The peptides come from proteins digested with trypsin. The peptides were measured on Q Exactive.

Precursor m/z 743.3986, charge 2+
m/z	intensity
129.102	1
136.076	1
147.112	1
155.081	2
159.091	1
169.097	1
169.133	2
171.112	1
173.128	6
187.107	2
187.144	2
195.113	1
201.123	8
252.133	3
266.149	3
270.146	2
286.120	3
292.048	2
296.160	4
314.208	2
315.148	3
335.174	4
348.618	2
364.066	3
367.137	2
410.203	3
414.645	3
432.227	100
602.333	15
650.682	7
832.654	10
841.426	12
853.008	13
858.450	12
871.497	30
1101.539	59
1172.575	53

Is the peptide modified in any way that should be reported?
No, none.

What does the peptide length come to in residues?
14 amino acid residues.

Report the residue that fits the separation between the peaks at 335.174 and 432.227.
Delta = 97.053; match: proline (P) (residue mass 97.053).

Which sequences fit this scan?
SLIAGWQQGIPGMK [very strong]

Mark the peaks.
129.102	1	y1-H2O
136.076	1	n/a
147.112	1	y1
155.081	2	int. PG
159.091	1	immonium W
169.097	1	n/a
169.133	2	n/a
171.112	1	int. GI
173.128	6	a2
187.107	2	n/a
187.144	2	n/a
195.113	1	n/a
201.123	8	b2
252.133	3	n/a
266.149	3	n/a
270.146	2	n/a
286.120	3	int. PGM
292.048	2	n/a
296.160	4	n/a
314.208	2	b3
315.148	3	n/a
335.174	4	y3
348.618	2	n/a
364.066	3	n/a
367.137	2	n/a
410.203	3	n/a
414.645	3	n/a
432.227	100	y4
602.333	15	y6
650.682	7	n/a
832.654	10	n/a
841.426	12	y8-NH3
853.008	13	n/a
858.450	12	y8
871.497	30	n/a
1101.539	59	y10
1172.575	53	y11